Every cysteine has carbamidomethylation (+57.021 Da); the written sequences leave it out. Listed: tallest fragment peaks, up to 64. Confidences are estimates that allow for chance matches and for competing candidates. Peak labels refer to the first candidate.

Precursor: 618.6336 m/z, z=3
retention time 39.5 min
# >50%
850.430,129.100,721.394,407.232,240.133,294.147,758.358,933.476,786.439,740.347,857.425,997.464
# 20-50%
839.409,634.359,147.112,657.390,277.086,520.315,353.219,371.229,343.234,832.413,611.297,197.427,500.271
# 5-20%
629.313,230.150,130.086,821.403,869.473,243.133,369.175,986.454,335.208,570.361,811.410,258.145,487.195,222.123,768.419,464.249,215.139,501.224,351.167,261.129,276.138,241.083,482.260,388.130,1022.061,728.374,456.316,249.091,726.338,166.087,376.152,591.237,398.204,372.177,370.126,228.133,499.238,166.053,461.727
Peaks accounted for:
m/z 850.430: y7
m/z 721.394: y6
m/z 407.232: y3
m/z 240.133: b2-18
m/z 294.147: y2
m/z 758.358: b6
m/z 933.476: y8-64
m/z 786.439: y7-64
m/z 740.347: b6-18
m/z 857.425: b7
m/z 997.464: y8
m/z 839.409: b7-18
m/z 634.359: y5
m/z 147.112: y1
m/z 657.390: y6-64
m/z 277.086: internal M(ox)E
m/z 520.315: y4
m/z 353.219: b3-18
m/z 371.229: b3
m/z 343.234: a3
m/z 611.297: b5-18
m/z 500.271: b4
m/z 629.313: b5
m/z 230.150: a2
m/z 130.086: y1-17
m/z 243.133: internal IE
m/z 986.454: b8-18
m/z 570.361: y5-64
m/z 258.145: b2
m/z 215.139: internal IE-28
m/z 276.138: y2-18
m/z 482.260: b4-18
m/z 456.316: y4-64
m/z 249.091: internal M(ox)E-28
m/z 376.152: internal EVM(ox)
m/z 372.177: internal IEE
m/z 228.133: internal NI
m/z 499.238: y8^2
What it could be:
* EKIEEEVM(ox)ESNILM(ox)K: confident, 99%
Molecular formula: C77H132N18O30S2
Theoretical neutral mass: 1852.8798 Da
Bond coverage: 13 of 14
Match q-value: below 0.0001
Protein: GB1/RHD3-type G domain-containing protein (SEY1, A0A8S8ZF01)
Protein positions: 598-612
Protein's organism: Sordaria macrospora
Precursor neutral mass: 1852.879 Da
Order taken from the database: E1-K2

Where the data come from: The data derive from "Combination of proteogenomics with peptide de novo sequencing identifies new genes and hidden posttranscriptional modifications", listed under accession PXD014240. The sample analysed here came from Sordaria macrospora. Recorded for this sample: strain: R19027 (wild type); genotype: wild type; genome: PRJNA391581; material: mycelium; time: 7 days; medium: BMM liquid medium; method: trypsin digestion, pH 8. The digesting enzyme was trypsin.